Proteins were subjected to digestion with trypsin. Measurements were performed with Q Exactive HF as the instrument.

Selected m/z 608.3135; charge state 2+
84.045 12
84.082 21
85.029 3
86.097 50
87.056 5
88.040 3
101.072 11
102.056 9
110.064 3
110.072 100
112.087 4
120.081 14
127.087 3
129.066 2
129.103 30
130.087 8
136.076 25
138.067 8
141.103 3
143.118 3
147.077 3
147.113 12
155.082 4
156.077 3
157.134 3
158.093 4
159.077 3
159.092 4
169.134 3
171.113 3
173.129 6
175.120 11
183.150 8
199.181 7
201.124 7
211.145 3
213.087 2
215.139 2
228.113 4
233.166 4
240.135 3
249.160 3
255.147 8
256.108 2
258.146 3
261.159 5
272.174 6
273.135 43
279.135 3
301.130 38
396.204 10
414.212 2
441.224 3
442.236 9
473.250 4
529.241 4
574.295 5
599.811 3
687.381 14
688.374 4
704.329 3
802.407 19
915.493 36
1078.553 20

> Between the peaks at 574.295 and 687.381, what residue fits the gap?
With a residue mass of 113.084, leucine or isoleucine (L/I) matches the gap of 113.086.

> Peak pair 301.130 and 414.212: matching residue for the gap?
Gap: 113.082 | Match: leucine or isoleucine (L/I) | Residue mass: 113.084

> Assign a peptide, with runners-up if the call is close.
1) HYLDITSNPR (confidence 0.99)

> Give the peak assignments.
86.10 imm L/I
87.06 imm N
88.04 imm D
110.07 imm H
112.09 imm R-NH3
136.08 imm Y
158.09 y1-NH3
175.12 y1
215.14 IT internal
255.15 y2-NH3
272.17 y2
273.14 a2
279.14 y5-NH3²⁺
301.13 b2
396.20 b3-H2O
414.21 b3
473.25 y4
529.24 b4
574.30 y5
687.38 y6
802.41 y7
915.49 y8
1078.55 y9

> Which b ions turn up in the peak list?
b2, b3 and b4.